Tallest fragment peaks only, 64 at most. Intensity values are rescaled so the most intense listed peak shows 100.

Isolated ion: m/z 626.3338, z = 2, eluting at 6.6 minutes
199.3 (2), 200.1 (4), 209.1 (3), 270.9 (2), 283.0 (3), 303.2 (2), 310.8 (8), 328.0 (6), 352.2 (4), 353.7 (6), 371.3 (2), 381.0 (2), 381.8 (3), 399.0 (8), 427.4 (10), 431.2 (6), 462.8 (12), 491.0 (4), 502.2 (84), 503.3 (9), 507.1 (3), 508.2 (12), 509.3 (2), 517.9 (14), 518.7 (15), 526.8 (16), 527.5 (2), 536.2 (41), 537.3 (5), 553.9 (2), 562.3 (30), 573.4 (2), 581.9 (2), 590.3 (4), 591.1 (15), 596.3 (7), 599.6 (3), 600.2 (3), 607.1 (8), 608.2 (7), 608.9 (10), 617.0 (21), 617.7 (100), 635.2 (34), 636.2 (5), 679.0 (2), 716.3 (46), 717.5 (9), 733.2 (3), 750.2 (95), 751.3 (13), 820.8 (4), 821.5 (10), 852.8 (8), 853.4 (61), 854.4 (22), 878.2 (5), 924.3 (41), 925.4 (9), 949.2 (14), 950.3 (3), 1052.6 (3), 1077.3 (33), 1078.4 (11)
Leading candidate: AGAQAHVDAGAKR
Conf.: 99%
Next best: none found
Monoisotopic mass: 1250.6480 Da
Precursor error: +4.0 ppm
Share of listed intensity explained: 74%
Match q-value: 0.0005
Species: Trichococcus patagoniensis
Observed mass: 1250.653 Da
Order not shown by the fragments: none
Fragment assignments: 200.1 b3; 303.2 y2; 328.0 b4; 381.0 b5-H2O; 399.0 b5; 427.4 y8^2+; 431.2 y4; 462.8 y9^2+; 502.2 y5; 503.3 y5 M+1; 508.2 a6; 517.9 y10-H2O^2+ or b6-H2O; 526.8 y10^2+; 536.2 b6; 537.3 b6 M+1; 562.3 y11^2+; 591.1 y12^2+; 600.2 y6-NH3; 607.1 a7; 635.2 b7; 636.2 b7 M+1; 716.3 y7; 733.2 b8-NH3; 750.2 b8; 751.3 b8 M+1; 821.5 b9; 853.4 y8; 854.4 y8 M+1; 878.2 b10; 924.3 y9; 925.4 y9 M+1; 949.2 b11; 950.3 b11 M+1; 1052.6 y10; 1077.3 b12; 1078.4 b12 M+1

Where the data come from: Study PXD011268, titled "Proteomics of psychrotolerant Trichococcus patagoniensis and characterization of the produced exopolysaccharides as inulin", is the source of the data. The specimen is from Trichococcus patagoniensis. Proteins were cut into peptides with trypsin. Mass spectrometer: LTQ Orbitrap. Fragmentation method: CID. Fragment masses are of low resolution, good to about 0.5 m/z.